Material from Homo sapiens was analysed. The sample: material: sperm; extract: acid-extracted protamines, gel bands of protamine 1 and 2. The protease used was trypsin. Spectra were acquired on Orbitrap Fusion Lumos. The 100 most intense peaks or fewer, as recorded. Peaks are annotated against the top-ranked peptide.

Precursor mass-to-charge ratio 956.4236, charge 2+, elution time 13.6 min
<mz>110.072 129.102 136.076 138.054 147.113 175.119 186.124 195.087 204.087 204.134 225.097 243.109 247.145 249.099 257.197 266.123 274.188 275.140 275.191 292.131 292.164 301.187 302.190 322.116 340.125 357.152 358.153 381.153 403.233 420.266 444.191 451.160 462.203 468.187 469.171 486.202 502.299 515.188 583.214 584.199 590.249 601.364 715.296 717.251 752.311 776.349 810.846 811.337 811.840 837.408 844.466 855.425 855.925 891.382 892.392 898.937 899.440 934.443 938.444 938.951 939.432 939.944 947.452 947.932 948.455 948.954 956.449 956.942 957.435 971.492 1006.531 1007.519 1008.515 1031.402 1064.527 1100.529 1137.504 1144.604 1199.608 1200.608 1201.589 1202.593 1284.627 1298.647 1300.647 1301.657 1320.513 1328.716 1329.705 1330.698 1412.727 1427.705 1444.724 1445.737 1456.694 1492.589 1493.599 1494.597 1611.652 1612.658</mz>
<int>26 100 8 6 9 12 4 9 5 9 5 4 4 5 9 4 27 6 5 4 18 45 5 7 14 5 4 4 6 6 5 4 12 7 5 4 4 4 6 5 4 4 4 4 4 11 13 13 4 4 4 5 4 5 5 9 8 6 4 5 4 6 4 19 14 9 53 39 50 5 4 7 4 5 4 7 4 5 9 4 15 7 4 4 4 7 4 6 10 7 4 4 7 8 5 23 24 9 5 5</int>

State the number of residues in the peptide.
15 amino acid residues.

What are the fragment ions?
147.11 → y1
204.13 → y2
301.19 → y3
590.25 → y5
776.35 → y6
891.38 → y7
1492.59 → y12
810.85 → y13++
292.16 → b2
420.27 → b3
934.44 → b7
1611.65 → b12
129.10 → y1-H2O
186.12 → y2-H2O
444.19 → y4-NH3
275.14 → b2-NH3
403.23 → b3-NH3
515.19 → int PEC(+57.02)Q
717.25 → int PEC(+57.02)QSD
136.08 → imm Y
302.19 → y3 iso1
892.39 → y7 iso1
1493.60 → y12 iso1
1494.60 → y12 iso2
1612.66 → b12 iso1

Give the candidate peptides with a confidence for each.
YKKPEC(+57.02)QSDWQ(+0.98)C(+57.02)PGK, 0.98